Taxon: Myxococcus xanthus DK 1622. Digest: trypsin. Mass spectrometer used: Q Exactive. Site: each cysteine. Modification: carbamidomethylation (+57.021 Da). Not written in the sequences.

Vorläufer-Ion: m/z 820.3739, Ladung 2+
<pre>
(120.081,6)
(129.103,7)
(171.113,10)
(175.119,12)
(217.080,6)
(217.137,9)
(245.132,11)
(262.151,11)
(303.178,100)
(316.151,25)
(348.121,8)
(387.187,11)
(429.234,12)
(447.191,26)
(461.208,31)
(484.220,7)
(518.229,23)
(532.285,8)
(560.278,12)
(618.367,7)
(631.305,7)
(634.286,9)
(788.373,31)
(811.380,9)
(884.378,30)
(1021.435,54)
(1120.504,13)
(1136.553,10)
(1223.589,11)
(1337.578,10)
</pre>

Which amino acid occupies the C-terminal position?
Arginine, symbol R.

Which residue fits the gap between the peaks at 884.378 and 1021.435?
The gap amounts to 137.057; the matching residue is histidine (H) at residue mass 137.059.

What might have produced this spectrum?
GLM(ox)TTVHSYTN(deam)DQR
Estimated confidence: strong
Competing matches: none found

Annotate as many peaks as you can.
{"175.119": "y1+", "303.178": "y2+", "634.286": "y5+", "884.378": "y7+", "1021.435": "y8+", "1120.504": "y9+", "171.113": "b2+", "1337.578": "b12+", "788.373": "p-CH4SO++", "217.080": "internal-TN(deam)"}